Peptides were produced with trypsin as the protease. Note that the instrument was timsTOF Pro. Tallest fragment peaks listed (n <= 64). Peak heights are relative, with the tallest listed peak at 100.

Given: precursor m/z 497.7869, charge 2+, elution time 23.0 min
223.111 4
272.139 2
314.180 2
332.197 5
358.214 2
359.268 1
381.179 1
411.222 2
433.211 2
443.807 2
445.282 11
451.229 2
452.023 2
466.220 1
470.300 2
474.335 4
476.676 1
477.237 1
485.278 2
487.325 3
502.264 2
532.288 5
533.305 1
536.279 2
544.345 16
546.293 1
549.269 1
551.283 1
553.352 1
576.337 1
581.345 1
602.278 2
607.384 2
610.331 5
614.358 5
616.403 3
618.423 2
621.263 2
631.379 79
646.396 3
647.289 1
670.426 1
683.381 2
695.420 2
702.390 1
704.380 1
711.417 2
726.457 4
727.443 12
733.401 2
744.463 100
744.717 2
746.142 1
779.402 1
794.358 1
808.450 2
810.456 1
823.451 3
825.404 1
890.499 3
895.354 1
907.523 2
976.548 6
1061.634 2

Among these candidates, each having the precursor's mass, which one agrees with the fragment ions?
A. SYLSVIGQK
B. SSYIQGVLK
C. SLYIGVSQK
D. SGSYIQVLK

SYLSVIGQK, candidate A.

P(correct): 99%
Fragment ions: {"a2+": 223.11, "y3+": 332.20, "b4-H2O+": 433.21, "y4+": 445.28, "y5+": 544.35, "y6-NH3+": 614.36, "y6+": 631.38, "b7-H2O+": 702.39, "y7-H2O+": 726.46, "y7-NH3+": 727.44, "y7+": 744.46, "y8-NH3+": 890.50, "y8+": 907.52}